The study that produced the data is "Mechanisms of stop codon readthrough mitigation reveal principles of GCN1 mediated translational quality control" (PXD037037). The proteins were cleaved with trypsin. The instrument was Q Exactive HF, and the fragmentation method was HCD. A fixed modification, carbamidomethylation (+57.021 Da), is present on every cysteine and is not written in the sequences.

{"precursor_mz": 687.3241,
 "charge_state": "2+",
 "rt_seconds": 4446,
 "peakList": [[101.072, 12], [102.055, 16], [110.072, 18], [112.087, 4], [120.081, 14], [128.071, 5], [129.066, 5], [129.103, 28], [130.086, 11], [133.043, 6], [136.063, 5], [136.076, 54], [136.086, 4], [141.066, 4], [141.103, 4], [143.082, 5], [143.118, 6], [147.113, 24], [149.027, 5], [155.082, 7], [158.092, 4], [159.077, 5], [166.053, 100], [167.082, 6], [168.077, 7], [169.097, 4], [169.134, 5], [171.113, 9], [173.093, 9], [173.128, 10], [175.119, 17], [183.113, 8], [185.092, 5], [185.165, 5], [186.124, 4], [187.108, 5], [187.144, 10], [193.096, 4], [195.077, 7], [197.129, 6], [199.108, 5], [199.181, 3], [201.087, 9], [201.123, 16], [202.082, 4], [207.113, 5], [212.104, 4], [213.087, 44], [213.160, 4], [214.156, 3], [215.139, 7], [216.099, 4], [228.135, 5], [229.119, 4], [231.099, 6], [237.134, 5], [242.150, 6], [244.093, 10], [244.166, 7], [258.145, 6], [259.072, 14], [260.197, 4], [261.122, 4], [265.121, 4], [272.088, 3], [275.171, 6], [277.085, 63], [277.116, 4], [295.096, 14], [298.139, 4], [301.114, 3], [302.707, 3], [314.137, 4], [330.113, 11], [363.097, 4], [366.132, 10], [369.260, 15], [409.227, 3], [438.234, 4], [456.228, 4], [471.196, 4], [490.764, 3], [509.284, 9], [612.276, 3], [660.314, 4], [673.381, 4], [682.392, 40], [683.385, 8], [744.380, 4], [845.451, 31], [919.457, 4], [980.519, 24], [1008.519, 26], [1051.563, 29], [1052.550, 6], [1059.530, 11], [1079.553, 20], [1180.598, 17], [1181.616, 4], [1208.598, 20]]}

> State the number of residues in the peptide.
Residue count: 11.

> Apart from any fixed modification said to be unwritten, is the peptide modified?
Yes, namely oxidation on M11.

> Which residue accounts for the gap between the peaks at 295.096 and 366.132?
A residue mass of 71.037, that of alanine (A), matches the observed gap of 71.036.

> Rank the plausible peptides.
VLRPTDYYAEM[Oxidation]
Posterior probability: 0.99
Alternatives: none close

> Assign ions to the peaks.
166.053 y1, 277.085 y2-H2O, 136.076 immonium Y, 682.392 b6, 845.451 b7, 1051.563 a9, 1008.519 b8, 980.519 a8, 1208.598 b10, 1079.553 b9, 1180.598 a10, 102.055 immonium E, 369.260 b3, 295.096 y2, 366.132 y3, 231.099 y2-CH4SO, 185.165 a2, 213.160 b2, 112.087 immonium R-NH3, 314.137 int(PTD)

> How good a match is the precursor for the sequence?
Using the theoretical m/z of 687.3239, one obtains an error of +0.3 ppm.